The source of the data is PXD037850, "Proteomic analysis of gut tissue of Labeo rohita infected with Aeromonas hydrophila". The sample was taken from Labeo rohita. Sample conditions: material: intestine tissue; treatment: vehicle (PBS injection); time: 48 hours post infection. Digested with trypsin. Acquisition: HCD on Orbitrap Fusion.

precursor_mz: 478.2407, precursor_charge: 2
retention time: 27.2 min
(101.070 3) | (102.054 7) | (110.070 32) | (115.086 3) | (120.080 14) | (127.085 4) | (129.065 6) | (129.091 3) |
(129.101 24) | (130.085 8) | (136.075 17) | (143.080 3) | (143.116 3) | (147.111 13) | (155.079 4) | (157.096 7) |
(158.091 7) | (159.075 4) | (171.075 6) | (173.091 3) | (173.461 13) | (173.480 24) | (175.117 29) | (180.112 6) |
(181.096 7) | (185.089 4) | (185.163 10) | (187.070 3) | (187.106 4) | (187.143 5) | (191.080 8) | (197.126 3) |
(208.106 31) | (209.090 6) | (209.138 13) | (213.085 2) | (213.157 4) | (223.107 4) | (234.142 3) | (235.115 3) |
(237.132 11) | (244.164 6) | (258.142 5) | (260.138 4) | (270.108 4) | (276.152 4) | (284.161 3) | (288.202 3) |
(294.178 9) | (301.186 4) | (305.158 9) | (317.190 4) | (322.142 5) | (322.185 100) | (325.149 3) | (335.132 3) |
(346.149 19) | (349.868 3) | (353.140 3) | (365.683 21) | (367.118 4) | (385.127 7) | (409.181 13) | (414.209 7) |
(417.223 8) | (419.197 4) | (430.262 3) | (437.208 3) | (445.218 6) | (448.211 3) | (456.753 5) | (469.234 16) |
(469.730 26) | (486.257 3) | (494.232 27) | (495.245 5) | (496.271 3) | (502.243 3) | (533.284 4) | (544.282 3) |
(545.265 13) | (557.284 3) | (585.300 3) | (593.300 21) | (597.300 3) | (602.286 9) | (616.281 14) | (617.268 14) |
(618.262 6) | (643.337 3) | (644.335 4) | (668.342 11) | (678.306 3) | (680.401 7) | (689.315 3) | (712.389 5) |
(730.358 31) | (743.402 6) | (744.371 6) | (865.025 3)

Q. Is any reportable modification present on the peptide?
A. None to report.

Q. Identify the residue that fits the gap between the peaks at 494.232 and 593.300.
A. They sit 99.068 apart, and that matches valine (V) (residue mass 99.068).

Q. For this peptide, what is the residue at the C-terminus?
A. Arginine (R).

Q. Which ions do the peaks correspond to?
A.
y1 +R	175.117
y2 +F	322.185
y3 +D	437.208
y4 +G	494.232
y5 +V	593.300
y6 +H	730.358
y6^2+	365.683
y7^2+ +P	414.209
b5^2+	260.138
y1-NH3	158.091
y2-NH3	305.158
y3-H2O	419.197
b2-H2O	208.106
b2-NH3	209.090
b3-NH3	346.149
b4-NH3	445.218
b6-H2O	616.281
b6-NH3	617.268
a1	101.070
precursor-H2O^2+	469.234
VG-CO internal	129.101
VG internal	157.096
HV-CO internal	209.138
PH internal	235.115
HV internal	237.132
HVGD internal	409.181
imm. H	110.070
imm. F	120.080

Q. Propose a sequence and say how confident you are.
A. QPHVGDFR
Confidence: almost certain, 99%

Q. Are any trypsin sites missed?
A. Missed sites: 0.